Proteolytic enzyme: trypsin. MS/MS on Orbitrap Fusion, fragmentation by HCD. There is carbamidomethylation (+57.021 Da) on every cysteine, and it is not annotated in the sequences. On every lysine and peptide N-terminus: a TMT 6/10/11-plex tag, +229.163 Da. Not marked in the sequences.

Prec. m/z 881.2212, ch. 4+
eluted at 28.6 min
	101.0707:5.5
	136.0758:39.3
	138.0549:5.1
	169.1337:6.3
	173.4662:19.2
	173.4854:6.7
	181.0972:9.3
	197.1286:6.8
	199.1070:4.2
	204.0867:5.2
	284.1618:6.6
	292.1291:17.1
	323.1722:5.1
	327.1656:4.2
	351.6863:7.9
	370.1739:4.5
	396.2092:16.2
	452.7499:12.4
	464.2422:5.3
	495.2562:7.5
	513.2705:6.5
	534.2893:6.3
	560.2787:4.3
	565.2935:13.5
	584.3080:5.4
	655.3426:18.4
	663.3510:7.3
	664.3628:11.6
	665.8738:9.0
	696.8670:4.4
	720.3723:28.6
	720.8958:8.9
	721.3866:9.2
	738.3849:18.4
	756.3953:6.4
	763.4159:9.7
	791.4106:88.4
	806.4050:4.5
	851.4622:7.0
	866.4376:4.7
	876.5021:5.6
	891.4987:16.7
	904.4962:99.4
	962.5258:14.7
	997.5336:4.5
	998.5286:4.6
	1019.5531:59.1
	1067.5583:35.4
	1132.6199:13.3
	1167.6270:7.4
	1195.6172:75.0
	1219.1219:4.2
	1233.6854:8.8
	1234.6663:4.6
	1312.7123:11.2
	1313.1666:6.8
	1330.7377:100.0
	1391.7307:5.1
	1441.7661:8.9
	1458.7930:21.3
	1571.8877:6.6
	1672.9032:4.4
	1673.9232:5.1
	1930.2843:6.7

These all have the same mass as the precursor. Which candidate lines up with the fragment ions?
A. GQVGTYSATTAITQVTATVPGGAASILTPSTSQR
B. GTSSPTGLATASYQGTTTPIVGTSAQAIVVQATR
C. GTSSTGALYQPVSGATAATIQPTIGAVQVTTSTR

C
Matched b and y ions per candidate: 1 for A, 0 for B and 20 for C.

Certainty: 99%
What each peak is: 1330.7377 y(13), 904.4962 b(8), 791.4106 b(7), 1195.6172 b(10), 1019.5531 y(10), 136.0758 immonium Y, 1067.5583 b(9), 720.3723 b(6), 1458.7930 y(14), 292.1291 internal YQ, 891.4987 y(8), 962.5258 y(9), 565.2935 y(5), 1132.6199 y(11), 664.3628 y(6), 1312.7123 y(13)-H2O, 763.4159 a(7), 181.0972 internal PT-H2O, 721.3866 y(14)-NH3 2+, 665.8738 y(13) 2+, 720.8958 y(14)-H2O 2+, 1441.7661 y(14)-NH3, 1233.6854 y(12), 1167.6270 a(10), 663.3510 b(5), 197.1286 internal PV, 284.1618 internal PVS, 1571.8877 y(15), 513.2705 internal PVSGAT, 169.1337 internal PV-CO, 876.5021 a(8), 101.0707 immonium Q, 464.2422 y(4), 1391.7307 b(12), 1672.9032 y(16), 327.1656 internal QPT, 199.1070 internal PT